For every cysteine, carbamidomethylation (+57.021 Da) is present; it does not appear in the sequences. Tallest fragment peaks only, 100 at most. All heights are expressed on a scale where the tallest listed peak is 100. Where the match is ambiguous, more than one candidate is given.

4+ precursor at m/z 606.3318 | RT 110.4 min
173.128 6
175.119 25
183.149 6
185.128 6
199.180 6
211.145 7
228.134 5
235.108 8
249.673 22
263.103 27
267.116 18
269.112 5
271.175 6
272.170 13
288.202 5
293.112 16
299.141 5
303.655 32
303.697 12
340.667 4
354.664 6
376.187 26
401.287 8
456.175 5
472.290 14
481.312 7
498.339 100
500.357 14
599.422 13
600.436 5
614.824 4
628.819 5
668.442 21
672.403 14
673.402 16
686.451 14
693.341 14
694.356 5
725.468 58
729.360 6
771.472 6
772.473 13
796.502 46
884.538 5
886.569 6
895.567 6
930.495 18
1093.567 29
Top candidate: LAQDKGVAFYYEAAVAGGIPILR
How sure: 0.99
PTMs: none; Chemical formula: C113H176N28O31; Monoisotopic mass: 2421.3056 Da; Error: -3.1 ppm; Share of listed intensity explained: 58%; Bonds covered: 13 of 22; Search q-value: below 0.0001; Organism: Streptococcus mutans; Residues whose order the peaks leave open: L1-A2, Q3-F9, G18-I19
Matched peaks:
- y1, 175.119
- int(IP-CO), 183.149
- b2, 185.128
- int(IP), 211.145
- int(GVA), 228.134
- y4++, 249.673
- y2-NH3, 271.175
- y2, 288.202
- int(YE), 293.112
- y3, 401.287
- int(YYE), 456.175
- y4-NH3, 481.312
- y4, 498.339
- b11++, 628.819
- y6, 668.442
- b12++, 693.341
- y7, 725.468
- y8, 796.502
- y9, 895.567
- b9, 930.495
- b10, 1093.567

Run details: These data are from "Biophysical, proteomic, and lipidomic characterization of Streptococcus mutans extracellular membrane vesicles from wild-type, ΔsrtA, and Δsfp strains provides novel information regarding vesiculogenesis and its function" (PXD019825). The specimen is from Streptococcus mutans serotype C. Digestion was done with trypsin. Spectrometer: Q Exactive HF.